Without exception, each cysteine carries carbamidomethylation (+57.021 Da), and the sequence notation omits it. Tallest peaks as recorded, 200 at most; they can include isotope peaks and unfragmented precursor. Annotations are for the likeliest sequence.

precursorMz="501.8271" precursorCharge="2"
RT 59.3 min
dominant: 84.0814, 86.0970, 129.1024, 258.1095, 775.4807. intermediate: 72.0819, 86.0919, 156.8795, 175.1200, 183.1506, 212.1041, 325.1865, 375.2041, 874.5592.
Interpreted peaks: 175.1200: y1 +R, 775.4807: y6, 874.5592: y7 +V, 375.2041: int. VQF, 72.0819: Imm-V, 84.0814: Imm-K-NH3, 86.0970: Imm-L/I
Plausible peptides:
1. KVQFVILR | very likely
Modifications: none
Chemical formula: C48H83N13O10
Precursor mass error: +1.1 ppm
Matched intensity: 56%
Backbone bonds with an ion: 3 of 7
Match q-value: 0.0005
Observed mass: 1001.640 Da
Stretches of unproven order: Q3-L7

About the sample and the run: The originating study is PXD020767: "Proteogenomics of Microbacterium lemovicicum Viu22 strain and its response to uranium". Source organism: Microbacterium sp. LEw-1055. Conditions of this sample: strain: Viu22. Proteolysis: trypsin. Spectrometer: Q Exactive HF.